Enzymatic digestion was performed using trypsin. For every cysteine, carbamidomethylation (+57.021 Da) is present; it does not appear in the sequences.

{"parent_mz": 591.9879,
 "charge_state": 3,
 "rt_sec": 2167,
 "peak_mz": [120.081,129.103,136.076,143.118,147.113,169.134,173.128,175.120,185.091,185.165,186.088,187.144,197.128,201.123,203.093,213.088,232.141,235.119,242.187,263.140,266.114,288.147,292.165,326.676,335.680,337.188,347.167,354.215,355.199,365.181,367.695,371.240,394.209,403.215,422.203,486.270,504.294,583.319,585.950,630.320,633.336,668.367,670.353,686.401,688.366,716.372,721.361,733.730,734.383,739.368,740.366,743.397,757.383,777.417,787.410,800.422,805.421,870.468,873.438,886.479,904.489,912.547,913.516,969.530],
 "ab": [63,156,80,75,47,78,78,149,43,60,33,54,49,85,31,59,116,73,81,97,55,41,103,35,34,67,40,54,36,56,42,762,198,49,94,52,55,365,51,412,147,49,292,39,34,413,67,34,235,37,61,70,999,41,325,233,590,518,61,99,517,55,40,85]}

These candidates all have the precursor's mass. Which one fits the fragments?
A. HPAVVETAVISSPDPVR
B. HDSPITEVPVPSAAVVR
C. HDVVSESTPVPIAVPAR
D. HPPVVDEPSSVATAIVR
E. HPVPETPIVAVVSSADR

HPAVVETAVISSPDPVR, option A.

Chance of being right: 99%
Assigned peaks:
- y7, 757.383
- y3, 371.240
- b8, 805.421
- y8, 870.468
- b9, 904.489
- b7-H2O, 716.372
- y5, 583.319
- b8-H2O, 787.410
- y6, 670.353
- b7, 734.383
- b16^2+, 800.422
- b8-H2O^2+, 394.209
- y1, 175.120
- b6, 633.336
- y5^2+, 292.165
- b9-H2O, 886.479
- int. IS, 201.123
- y9, 969.530
- int. PV-CO, 169.134
- int. IS-CO, 173.128
- b2, 235.119
- int. PD, 213.088
- b5, 504.294
- y3-NH3, 354.215
- y4, 486.270
- b8^2+, 403.215
- int. PV, 197.128
- int. SP, 185.091
- b7^2+, 367.695
- b3-H2O, 288.147
- y7-H2O, 739.368
- y6-H2O^2+, 326.676
- y6^2+, 335.680